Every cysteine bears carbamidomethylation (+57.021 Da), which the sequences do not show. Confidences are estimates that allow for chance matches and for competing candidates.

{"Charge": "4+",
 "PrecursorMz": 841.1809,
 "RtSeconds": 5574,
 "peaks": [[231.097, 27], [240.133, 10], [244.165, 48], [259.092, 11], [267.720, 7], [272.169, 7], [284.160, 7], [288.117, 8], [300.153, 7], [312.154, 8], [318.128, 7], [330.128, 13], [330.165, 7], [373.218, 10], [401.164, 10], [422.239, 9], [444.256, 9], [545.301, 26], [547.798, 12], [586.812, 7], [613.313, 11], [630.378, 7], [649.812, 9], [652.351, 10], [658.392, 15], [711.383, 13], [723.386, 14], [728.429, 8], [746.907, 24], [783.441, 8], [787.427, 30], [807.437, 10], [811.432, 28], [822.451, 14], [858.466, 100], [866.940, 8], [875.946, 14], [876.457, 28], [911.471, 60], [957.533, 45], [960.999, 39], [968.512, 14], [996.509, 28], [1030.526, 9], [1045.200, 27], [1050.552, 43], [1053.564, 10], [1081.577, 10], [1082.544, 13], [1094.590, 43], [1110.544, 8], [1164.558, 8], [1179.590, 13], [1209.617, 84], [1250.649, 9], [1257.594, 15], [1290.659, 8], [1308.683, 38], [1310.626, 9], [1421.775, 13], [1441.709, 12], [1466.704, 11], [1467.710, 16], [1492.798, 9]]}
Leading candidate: VETEEGGLQKEGLAVAEEALVDHVAELTATPR (prob. 99%)
Modifications: none
Precursor mass error: -3.1 ppm
Matched intensity: 69%
Bond coverage: 23 of 31
Protein's organism: Homo sapiens
Observed mass: 3360.694 Da
Order not fixed by the main ion series: V1-E2, E5-E11, P31-R32
Peak assignments: 272.17: y2 +PR; 373.22: y3 +T; 444.26: y4 +A; 545.30: y5 +T; 658.39: y6 +L; 787.43: y7 +E; 858.47: y8 +A; 957.53: y9 +V; 1094.59: y10 +H; 547.80: y10++; 1209.62: y11 +D; 1308.68: y12 +V; 1421.78: y13 +L; 711.38: y13++; 1492.80: y14 +A; 746.91: y14++; 811.43: y15++ +E; 875.95: y16++ +E; 911.47: y17++ +A; 961.00: y18++ +V; 996.51: y19++ +A; 1081.58: y21++ +GL; 968.51: y28+++; 1045.20: y30+++ +TE; 330.17: b3 +VET; 1257.59: b12; 1441.71: b14 +LA; 1290.66: y12-H2O; 866.94: y16-H2O++; 312.15: b3-H2O; 231.10: internal ET; 259.09: internal EE; 300.15: internal EGL; 330.13: internal AEE; 401.16: internal AEEA

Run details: Sample species: Homo sapiens. Fragmentation = HCD.